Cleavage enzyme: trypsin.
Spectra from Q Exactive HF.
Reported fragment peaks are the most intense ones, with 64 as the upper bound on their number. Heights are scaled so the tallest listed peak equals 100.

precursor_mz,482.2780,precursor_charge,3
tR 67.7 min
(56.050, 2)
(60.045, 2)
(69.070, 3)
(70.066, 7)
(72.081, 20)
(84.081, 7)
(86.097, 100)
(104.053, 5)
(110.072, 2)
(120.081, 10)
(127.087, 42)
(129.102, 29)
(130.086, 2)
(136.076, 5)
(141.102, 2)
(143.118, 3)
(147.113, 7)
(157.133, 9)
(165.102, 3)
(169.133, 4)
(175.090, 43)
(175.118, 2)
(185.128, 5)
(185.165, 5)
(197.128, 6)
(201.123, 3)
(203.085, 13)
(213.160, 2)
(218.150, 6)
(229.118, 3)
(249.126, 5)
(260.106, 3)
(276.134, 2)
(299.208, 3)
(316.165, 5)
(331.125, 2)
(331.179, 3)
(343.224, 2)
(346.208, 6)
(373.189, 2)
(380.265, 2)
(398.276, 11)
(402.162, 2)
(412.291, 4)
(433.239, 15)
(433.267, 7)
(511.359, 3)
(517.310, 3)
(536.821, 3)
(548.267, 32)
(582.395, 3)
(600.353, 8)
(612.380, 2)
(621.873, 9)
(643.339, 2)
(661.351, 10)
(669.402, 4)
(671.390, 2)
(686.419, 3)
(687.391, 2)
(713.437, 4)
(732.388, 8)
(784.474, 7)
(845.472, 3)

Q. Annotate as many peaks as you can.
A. y(1) +K 147.113; y(2) +A 218.150; y(4) +GA 346.208; y(5) +S 433.239; y(6) +D 548.267; y(7) +I 661.351; y(7)^2 331.179; y(8) +A 732.388; y(9) +I 845.472; y(11)^2 +KV 536.821; y(13)^2 +GL 621.873; y(14)^2 +M 687.391; b(2) +AM 203.085; b(3) +G 260.106; b(4) +L 373.189; b(6) +KV 600.353; b(7) +I 713.437; b(8) +A 784.474; y(1)-18 129.102; y(1)-17 130.086; y(2)-17 201.123; y(7)-18 643.339; a(2) 175.090; internal IA-28 157.133; internal IA 185.128; internal VI-28 185.165; internal VI 213.160; internal ID 229.118; internal GLK 299.208; internal DSGA 331.125; internal GLKV 398.276; internal KVIA 412.291; immonium S 60.045; immonium V 72.081; immonium K-17 84.081; immonium L/I 86.097; immonium M 104.053

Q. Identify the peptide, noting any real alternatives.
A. AMGLKVIAIDSGAAK
Assignment confidence: very strong, 99%

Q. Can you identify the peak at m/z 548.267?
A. m/z 548.267 is identified as y(6), representing the last 6 residues (DSGAAK), charge 1+.

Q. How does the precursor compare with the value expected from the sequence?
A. Theory gives m/z 482.2779; the error is then +0.2 ppm.

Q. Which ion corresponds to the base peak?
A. The signal at m/z 86.097 corresponds to immonium L/I, namely the immonium ion of leucine or isoleucine.

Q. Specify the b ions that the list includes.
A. b2, b3, b4, b6, b7 and b8.